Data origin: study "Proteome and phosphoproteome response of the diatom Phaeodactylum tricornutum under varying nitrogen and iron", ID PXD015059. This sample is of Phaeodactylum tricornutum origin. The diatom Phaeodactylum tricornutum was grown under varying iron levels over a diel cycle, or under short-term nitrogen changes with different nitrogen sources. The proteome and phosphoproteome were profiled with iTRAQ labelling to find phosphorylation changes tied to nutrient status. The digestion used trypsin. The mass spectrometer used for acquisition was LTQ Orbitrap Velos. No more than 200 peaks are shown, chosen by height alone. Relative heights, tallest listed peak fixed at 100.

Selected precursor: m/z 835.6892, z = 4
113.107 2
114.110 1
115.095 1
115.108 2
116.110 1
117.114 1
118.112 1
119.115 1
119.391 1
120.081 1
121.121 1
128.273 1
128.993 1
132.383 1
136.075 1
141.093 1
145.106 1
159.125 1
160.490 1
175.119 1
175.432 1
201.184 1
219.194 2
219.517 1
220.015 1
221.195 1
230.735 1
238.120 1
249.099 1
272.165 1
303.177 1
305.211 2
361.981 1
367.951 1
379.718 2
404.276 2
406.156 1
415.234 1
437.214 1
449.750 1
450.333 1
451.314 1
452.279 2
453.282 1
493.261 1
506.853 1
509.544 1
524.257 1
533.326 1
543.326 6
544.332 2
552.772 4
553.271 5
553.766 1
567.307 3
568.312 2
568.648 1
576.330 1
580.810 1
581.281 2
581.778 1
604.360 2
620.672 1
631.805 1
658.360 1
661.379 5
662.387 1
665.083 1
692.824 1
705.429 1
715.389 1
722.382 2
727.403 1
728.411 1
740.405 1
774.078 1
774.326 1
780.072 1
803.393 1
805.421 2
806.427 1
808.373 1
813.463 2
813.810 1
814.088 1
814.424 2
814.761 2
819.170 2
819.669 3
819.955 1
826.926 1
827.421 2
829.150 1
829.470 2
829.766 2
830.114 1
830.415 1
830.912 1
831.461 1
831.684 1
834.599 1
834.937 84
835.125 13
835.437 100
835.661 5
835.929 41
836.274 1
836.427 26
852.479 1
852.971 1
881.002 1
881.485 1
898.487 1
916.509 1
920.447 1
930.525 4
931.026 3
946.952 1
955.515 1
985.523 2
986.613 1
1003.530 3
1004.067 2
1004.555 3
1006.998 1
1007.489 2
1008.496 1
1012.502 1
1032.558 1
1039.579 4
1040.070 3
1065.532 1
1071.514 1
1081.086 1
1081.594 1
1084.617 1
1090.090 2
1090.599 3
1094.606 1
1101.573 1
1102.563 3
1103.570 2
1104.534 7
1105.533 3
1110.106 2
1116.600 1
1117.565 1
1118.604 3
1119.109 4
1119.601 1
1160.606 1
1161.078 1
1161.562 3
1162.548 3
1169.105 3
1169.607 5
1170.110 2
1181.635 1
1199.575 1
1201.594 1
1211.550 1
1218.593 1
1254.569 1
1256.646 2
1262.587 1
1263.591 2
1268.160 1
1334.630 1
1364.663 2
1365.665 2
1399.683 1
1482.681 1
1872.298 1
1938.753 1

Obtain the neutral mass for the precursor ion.
M = (m/z − 1.00728) × 4 = 3338.728 Da.

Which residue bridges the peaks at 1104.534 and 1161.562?
The interval measures 57.028 and matches glycine (G), residue mass 57.021.

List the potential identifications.
(+304.21)-VEAGPASSPGNK(+304.21)GVFATGPSDFDPTGLR
Certainty: 99%

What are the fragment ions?
113.107 [reporter]; 114.110 [reporter]; 115.108 [reporter]; 116.110 [reporter]; 117.114 [reporter]; 118.112 [reporter]; 119.115 [reporter]; 121.121 [reporter]; 175.119 [y1]; 272.165 [y5^2+]; 305.211 [tag ion]; 404.276 [b1]; 533.326 [b2]; 543.326 [y5]; 544.332 [y5 isotope]; 552.772 [y10^2+]; 553.271 [y10^2+ isotope]; 581.281 [y11^2+]; 581.778 [y11^2+ isotope]; 604.360 [b3]; 631.805 [y12^2+]; 658.360 [y6]; 661.379 [b4]; 662.387 [b4 isotope]; 805.421 [y7]; 806.427 [y7 isotope]; 829.470 [b6]; 852.479 [b12^2+]; 881.002 [b13^2+]; 898.487 [b7-18]; 916.509 [b7]; 920.447 [y8]; 930.525 [b14^2+]; 931.026 [b14^2+ isotope]; 985.523 [b8-18]; 1003.530 [b8]; 1004.067 [b15^2+]; 1007.489 [y9]; 1008.496 [y9 isotope]; 1039.579 [b16^2+]; 1081.086 [b17-18^2+]; 1081.594 [b17-18^2+ isotope]; 1090.090 [b17^2+]; 1090.599 [b17^2+ isotope]; 1104.534 [y10]; 1105.533 [y10 isotope]; 1110.106 [b18-17^2+]; 1118.604 [b18^2+]; 1119.109 [b18^2+ isotope]; 1119.601 [b18^2+ 2nd isotope]; 1160.606 [y20-17^2+]; 1161.562 [y11]; 1169.105 [y20^2+]; 1169.607 [y20^2+ isotope]; 1170.110 [y20^2+ 2nd isotope]; 1262.587 [y12]; 1263.591 [y12 isotope]; 1268.160 [b21^2+]